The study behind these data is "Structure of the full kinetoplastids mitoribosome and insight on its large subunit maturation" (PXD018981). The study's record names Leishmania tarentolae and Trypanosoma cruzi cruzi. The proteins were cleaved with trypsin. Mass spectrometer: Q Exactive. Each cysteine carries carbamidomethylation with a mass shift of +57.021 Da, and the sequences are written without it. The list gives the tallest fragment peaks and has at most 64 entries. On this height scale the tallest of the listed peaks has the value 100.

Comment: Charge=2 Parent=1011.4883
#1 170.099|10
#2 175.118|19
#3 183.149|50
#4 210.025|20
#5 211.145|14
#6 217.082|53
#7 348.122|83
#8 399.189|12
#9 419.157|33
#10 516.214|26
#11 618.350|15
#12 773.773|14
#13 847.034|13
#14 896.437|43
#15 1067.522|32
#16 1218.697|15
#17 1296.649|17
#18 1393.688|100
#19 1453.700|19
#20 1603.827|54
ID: TDMAPLPTEAVYDTEQLK (probable, 90%)
Chemical formula: C88H140N20O32S
Explained intensity: 75%
Taxon: Leishmania tarentolae
Observed mass: 2020.962 Da
Order not shown by the fragments: T1-D2, P7-V11, Y12-D13, T14-K18
Assignments:
y5 618.350
y7 896.437
y12 1393.688
y14 1603.827
b2 217.082
b3 348.122
b4 419.157
b5 516.214
int PL-CO 183.149
int PL 211.145
int PTEA 399.189